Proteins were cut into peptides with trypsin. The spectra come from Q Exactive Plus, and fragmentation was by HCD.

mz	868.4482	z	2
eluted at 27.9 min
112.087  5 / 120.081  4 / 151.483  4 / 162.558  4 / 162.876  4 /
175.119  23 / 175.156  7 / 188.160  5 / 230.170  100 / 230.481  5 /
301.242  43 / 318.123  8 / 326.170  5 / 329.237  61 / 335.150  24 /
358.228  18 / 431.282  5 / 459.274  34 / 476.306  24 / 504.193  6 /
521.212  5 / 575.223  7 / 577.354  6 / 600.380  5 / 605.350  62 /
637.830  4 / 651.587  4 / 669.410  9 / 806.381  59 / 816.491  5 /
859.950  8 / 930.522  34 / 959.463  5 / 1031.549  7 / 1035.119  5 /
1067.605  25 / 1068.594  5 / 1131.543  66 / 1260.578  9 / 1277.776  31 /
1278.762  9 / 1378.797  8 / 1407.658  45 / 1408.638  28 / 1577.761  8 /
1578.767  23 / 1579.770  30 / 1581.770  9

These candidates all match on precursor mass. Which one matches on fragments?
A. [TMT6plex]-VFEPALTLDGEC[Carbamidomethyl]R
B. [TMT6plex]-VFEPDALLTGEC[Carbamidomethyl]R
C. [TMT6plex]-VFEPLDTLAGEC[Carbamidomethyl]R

The answer is [TMT6plex]-VFEPLDTLAGEC[Carbamidomethyl]R, option C. Matches among the b and y ions: 9 for A, 9 for B and 11 for C.

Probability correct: 0.99
Fragment annotation: {"tag ion": 230.17, "y10": 1131.54, "b3": 605.35, "b1": 329.24, "y7": 806.38, "y12": 1407.66, "a1": 301.24, "b2": 476.31, "y2": 335.15, "y1": 175.12, "y11": 1260.58, "y2-NH3": 318.12, "b7": 1031.55, "y5-NH3": 575.22, "a3": 577.35, "y4-NH3": 504.19, "imm(R-NH3)": 112.09, "int PLD": 326.17, "y4": 521.21, "imm(F)": 120.08}